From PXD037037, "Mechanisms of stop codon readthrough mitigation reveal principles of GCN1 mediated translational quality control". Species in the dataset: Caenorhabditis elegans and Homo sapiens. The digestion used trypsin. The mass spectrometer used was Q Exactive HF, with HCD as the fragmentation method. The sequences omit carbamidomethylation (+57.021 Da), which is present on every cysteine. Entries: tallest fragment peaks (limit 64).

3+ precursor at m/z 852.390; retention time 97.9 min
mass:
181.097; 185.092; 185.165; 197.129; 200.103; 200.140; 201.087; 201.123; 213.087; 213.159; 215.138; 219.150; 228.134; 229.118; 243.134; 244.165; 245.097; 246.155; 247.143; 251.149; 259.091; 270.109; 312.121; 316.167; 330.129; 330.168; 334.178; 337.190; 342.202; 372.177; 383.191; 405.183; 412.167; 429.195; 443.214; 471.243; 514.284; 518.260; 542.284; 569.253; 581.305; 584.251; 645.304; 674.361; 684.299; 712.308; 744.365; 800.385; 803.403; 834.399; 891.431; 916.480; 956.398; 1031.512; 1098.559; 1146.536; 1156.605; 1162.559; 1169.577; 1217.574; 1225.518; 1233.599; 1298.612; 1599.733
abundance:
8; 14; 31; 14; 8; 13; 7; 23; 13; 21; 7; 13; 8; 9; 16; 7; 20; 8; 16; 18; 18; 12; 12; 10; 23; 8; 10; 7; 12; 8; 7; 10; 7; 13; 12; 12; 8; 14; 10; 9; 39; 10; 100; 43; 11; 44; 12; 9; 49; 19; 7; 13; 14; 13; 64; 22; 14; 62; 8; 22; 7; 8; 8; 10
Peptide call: LHCTAQ[+0.9840]PM[+15.9949]PDGLADDIEGGTVNAR, uncertain
Observed mass: 2554.148 Da
Fragment ions:
246.16  y2
251.15  b2
270.11  internal-PDG
383.19  a3
405.18  b7++
569.25  internal-PDGLAD
674.36  y7
712.31  b6
800.39  y16++
803.40  y8
916.48  y9
956.40  b8
1031.51  y10
1146.54  y11
1217.57  y12
1225.52  b11
1599.73  y16